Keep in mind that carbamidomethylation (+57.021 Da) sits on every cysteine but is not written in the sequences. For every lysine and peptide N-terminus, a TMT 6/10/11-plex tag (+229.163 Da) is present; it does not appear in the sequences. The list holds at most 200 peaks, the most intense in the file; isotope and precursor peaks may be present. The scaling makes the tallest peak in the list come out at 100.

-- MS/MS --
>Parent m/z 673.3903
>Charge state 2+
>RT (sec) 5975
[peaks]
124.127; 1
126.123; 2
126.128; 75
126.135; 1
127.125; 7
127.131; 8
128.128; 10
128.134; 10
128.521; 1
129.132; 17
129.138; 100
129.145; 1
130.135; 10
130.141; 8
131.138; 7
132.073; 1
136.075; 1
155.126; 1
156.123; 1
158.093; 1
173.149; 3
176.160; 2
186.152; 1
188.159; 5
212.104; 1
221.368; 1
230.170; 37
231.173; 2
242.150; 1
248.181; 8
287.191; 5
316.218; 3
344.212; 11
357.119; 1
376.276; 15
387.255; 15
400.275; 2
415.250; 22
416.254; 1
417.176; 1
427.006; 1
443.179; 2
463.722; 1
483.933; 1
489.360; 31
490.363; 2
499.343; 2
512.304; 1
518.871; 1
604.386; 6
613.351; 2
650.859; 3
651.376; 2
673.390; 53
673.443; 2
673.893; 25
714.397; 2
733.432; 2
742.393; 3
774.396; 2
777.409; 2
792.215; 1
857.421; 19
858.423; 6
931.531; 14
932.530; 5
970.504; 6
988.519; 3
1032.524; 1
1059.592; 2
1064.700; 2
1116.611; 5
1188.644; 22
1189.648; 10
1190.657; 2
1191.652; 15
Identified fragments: 376.276 y1+, 489.360 y2+, 604.386 y3+, 733.432 y4+, 931.531 y6+, 1059.592 y8+, 287.191 b1+, 344.212 b2+, 415.250 b3+, 512.304 b4+, 613.351 b5+, 742.393 b6+, 857.421 b7+, 970.504 b8+, 316.218 a2+, 387.255 a3+, 714.397 a6+, 673.390 precursor++, 443.179 int(PTED), 230.170 tag ion, 126.123 reporter, 126.128 reporter, 126.135 reporter, 127.125 reporter, 127.131 reporter, 128.128 reporter, 128.134 reporter, 129.132 reporter, 129.138 reporter, 129.145 reporter, 130.135 reporter, 130.141 reporter, 131.138 reporter, 231.173 tag ion M+1, 416.254 b3+ M+1, 490.363 y2+ M+1, 673.893 precursor++ M+1, 858.423 b7+ M+1, 932.530 y6+ M+1
Interpretation: GGAPTEDLK (confident, 99%)
Molecular formula: C53[13C]8H102N12[15N]2O19
Calculated monoisotopic mass: 1344.7655 Da
Explained intensity: 83%
Bond coverage: 8 of 8
From protein: Mesothelin (MSLN, Q13421)
Residues: 509-517

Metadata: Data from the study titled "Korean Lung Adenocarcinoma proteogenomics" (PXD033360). The analysed material came from Homo sapiens. Proteolysis: trypsin. Which instrument and fragmentation? Q Exactive and HCD.